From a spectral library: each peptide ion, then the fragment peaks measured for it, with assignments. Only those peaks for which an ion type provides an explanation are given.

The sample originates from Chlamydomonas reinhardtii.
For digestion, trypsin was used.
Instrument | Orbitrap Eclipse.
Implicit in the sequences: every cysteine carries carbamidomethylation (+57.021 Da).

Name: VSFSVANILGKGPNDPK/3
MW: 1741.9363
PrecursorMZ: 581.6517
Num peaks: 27
159.1127 31 a2+
187.1076 37 b2+
207.1127 15 int SF-CO
226.1549 10 y2-H2O+
235.1075 10 int SF
244.1653 100 y2+
299.1717 7 int ANI
316.1655 18 b3-H2O+
334.1757 6 b3+
403.1978 7 b4-H2O+
519.6199 7 y15+++
519.9546 8 y15+++ 13C
570.2880 7 y5+
575.6494 5 parent-H2O+++
576.8242 8 y11++
577.3243 8 y11++ 13C
612.3419 23 y12++
627.3097 17 y6+
661.8751 18 y13++
705.3916 41 y14++
778.9255 67 y15++
812.4266 22 y8+
822.4417 34 y16++
822.9431 46 y16++ 13C
925.5103 22 y9+
1152.6356 7 y11+
1223.6735 6 y12+
ID confidence: 0.99

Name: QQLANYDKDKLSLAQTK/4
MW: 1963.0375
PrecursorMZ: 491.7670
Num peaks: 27
239.1135 9 b2-H2O+
240.0976 26 b2-NH3+
248.1602 11 y2+
352.1977 7 b3-H2O+
353.1815 10 b3-NH3+
359.1923 7 y3-NH3+
423.2347 8 b4-H2O+
447.2563 29 y4+
470.5928 6 y12+++
487.2643 83 parent-H2O++++
487.5149 100 parent-NH3++++
508.6075 10 y13+++
508.9417 12 y13+++ 13C
532.2864 42 y14+++
537.2784 10 b5-H2O+
560.3403 16 y5+
566.3405 9 y10++
569.9811 34 y15+++
593.7969 7 b10-H2O++
623.8542 13 y11++
629.3619 5 y6-H2O+
647.3724 40 y6+
705.3851 14 y12++
760.4567 9 y7+
762.4064 13 y13++
797.9251 12 y14++
815.3674 5 b7-H2O+
ID confidence: 0.99

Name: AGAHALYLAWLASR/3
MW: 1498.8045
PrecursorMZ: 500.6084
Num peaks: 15
159.0917 68 W immonium
175.1191 12 y1+
223.6398 14 y4++
258.1240 13 int AW
262.1510 13 y2+
308.1667 14 y5-NH3++
316.6797 14 y5++
333.1883 90 y3+
446.2725 100 y4+
521.2834 24 b6+
632.3517 56 y5+
684.3458 39 b7+
703.3890 34 y6+
797.4312 41 b8+
868.4675 85 b9+
ID confidence: 0.99

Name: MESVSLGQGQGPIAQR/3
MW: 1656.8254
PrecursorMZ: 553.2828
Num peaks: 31
175.1188 10 y1+
186.0872 22 int GQ
233.0953 17 a2+
243.1085 8 int GQG
261.0902 30 b2+
292.6792 24 y5++
303.1774 12 y2+
321.1901 15 y6++
330.1117 9 b3-H2O+
348.1219 10 b3+
374.2146 41 y3+
385.2198 6 y7++
413.7302 6 y8++
429.1802 14 b4-H2O+
447.1905 5 b4+
487.2984 9 y4+
506.2701 15 y10++
516.2124 8 b5-H2O+
534.2230 8 b5+
562.8123 6 y11++
584.3514 55 y5+
629.2961 11 b6-H2O+
641.3727 100 y6+
647.3067 10 b6+
690.3727 5 y14-H2O++
690.8737 6 y14-H2O++ 13C
769.4306 17 y7+
809.4258 12 y8-NH3+
826.4523 38 y8+
832.3871 6 b8+
1011.5322 11 y10+
ID confidence: 0.99